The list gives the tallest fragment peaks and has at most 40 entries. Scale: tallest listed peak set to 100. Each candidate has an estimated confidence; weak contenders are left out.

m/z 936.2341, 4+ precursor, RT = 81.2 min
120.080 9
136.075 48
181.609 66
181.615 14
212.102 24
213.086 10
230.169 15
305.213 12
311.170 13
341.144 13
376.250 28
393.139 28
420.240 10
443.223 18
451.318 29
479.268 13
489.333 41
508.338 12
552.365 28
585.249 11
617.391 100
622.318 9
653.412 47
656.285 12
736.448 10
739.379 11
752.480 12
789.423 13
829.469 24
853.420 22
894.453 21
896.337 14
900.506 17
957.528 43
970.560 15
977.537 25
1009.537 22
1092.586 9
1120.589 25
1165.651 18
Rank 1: (tmtpro)-AIQPDAGYYNDLVPPIGM(ox)LNNPMNAVTTK(tmtpro)
Assignment confidence: 80%
Other contenders: (tmtpro)-AIQPDAGYYNDLVPPIGMLNNPM(ox)NAVTTK(tmtpro) (confidence 10%)
Taxon: Homo sapiens
Peaks accounted for, assuming the first: b3 at 617.391 | imm. Y at 136.075 | y3 at 653.412 | b7 at 957.528 | b2 at 489.333 | y1 at 451.318 | b1 at 376.250 | y2 at 552.365 | int. YND at 393.139 | b8 at 1120.589 | y16-CH4SO++ at 977.537 | b5 at 829.469 | int. NP at 212.102 | y16++ at 1009.537 | y8 at 1165.651 | b6 at 900.506 | int. QPD at 341.144 | tag ion at 305.213 | y4 at 752.480 | int. PD at 213.086

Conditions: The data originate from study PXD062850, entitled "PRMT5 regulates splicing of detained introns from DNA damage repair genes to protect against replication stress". The sample derives from Homo sapiens. Sample details: material: Merkel cell carcinoma cells. Proteins were cut into peptides with trypsin. Peptides were fragmented with HCD and the spectra were recorded on Orbitrap Eclipse.